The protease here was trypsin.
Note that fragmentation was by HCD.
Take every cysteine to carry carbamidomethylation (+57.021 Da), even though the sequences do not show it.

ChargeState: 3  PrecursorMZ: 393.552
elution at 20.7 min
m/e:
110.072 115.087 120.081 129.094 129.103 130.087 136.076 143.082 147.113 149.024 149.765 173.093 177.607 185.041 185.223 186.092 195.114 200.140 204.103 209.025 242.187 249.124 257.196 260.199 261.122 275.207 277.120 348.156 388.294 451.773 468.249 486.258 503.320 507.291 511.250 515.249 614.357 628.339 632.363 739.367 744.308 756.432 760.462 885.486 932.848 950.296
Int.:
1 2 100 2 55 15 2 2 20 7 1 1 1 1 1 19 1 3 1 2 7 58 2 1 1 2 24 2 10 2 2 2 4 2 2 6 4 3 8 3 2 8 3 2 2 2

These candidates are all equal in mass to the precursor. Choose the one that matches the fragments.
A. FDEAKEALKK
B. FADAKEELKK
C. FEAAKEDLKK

The peptide is FEAAKEDLKK (C). The matched b and y ions number 3 for A, 3 for B and 9 for C.

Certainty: 99%
Identified fragments: y1 = 147.113, y2 = 275.207, y3 = 388.294, y4 = 503.320, y5 = 632.363, y6 = 760.462, y8++ = 451.773, b2 = 277.120, b3 = 348.156, y1-H2O = 129.103, y1-NH3 = 130.087, y2-H2O = 257.196, y5-H2O = 614.357, y9-H2O++ = 507.291, a2 = 249.124, int(AA-CO) = 115.087, int(AA) = 143.082, int(AK) = 200.140, int(LK) = 242.187, int(KEDL) = 486.258, immonium F = 120.081